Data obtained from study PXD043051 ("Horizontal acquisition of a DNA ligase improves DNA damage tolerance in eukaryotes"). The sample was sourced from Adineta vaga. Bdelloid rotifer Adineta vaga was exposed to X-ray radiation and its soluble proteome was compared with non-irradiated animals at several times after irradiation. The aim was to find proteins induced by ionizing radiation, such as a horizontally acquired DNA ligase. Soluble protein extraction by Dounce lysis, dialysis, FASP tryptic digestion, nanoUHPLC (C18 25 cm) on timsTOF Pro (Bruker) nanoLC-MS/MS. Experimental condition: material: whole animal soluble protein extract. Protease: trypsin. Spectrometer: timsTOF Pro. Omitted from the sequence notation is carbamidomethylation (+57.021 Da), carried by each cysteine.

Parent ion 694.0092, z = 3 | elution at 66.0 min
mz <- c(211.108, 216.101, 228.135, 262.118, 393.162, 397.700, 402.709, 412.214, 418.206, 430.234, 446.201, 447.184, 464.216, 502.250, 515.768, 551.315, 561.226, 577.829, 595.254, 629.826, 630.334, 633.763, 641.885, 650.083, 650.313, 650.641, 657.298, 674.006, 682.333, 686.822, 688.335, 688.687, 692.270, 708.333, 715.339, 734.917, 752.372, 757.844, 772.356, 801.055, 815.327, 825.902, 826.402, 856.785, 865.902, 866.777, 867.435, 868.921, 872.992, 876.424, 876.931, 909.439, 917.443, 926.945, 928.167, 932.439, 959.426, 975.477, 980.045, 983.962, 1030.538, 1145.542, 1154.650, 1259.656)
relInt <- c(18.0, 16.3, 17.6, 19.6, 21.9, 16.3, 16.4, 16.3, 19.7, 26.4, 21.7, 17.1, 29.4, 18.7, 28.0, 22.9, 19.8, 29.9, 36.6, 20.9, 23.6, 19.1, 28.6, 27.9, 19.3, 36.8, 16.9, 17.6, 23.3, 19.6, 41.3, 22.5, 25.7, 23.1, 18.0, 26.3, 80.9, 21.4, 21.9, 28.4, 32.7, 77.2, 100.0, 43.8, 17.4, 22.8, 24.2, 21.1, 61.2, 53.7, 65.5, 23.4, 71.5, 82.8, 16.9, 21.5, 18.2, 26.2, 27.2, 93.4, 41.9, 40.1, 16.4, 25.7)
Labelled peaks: 211.108 [b2-NH3]; 228.135 [b2]; 412.214 [b4-H2O]; 430.234 [b4]; 464.216 [int NTTF]; 515.768 [y9²⁺]; 551.315 [y5]; 629.826 [y11²⁺]; 686.822 [y12-NH3²⁺]; 688.335 [p-NH3³⁺]; 752.372 [y13²⁺]; 825.902 [y14²⁺]; 826.402 [y14²⁺ iso1]; 867.435 [y15-H2O²⁺]; 876.424 [y15²⁺]; 876.931 [y15²⁺ iso1]; 917.443 [y8]; 926.945 [y16²⁺]; 983.962 [y17²⁺]; 1030.538 [y9]; 1145.542 [y10]
Peptide: INTTFNMIDLNHDGYIAK
Reliability: 65%
Not ruled out: INTTFNMLDLNHDGYIAK (30%)
Measured neutral mass: 2079.006 Da